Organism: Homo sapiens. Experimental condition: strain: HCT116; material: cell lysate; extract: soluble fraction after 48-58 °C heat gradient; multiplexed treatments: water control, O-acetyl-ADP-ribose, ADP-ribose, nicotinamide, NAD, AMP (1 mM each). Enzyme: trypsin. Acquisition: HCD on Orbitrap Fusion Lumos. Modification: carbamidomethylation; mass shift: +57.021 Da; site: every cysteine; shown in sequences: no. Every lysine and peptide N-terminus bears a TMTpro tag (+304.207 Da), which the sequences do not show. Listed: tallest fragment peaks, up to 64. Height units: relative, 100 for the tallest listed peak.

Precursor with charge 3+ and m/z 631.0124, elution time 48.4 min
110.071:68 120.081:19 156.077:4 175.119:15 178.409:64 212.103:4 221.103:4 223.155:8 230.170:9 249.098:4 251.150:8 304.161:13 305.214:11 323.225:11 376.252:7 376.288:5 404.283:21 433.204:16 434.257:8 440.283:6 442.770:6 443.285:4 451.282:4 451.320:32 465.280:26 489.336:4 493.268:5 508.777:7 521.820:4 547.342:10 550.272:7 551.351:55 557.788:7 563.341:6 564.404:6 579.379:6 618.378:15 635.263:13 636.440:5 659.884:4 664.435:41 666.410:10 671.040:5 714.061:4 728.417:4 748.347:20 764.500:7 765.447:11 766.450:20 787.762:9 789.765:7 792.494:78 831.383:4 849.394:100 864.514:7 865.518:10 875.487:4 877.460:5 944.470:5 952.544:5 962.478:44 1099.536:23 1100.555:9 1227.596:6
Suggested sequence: VFIQHITLSDEER - very strong, 99%
Chemical formula: C78[13C]7H136N20[15N]2O26
Cleavages seen: 11 of 12
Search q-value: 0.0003
Observed mass: 1890.015 Da
Order taken from the database: S9-D10
What each peak is:
110.07  imm(H)
120.08  imm(F)
175.12  y1
223.16  internal HI-CO
251.15  internal HI
304.16  y2
305.21  cleaved tag
376.29  a1
404.28  b1
433.20  y3
465.28  b5++
521.82  b6++
550.27  y9++
551.35  b2
563.34  b7-H2O++
635.26  y5
636.44  a3
664.44  b3
748.35  y6
764.50  a4
792.49  b4
831.38  y7-H2O
849.39  y7
944.47  y8-H2O
962.48  y8
1099.54  y9
1227.60  y10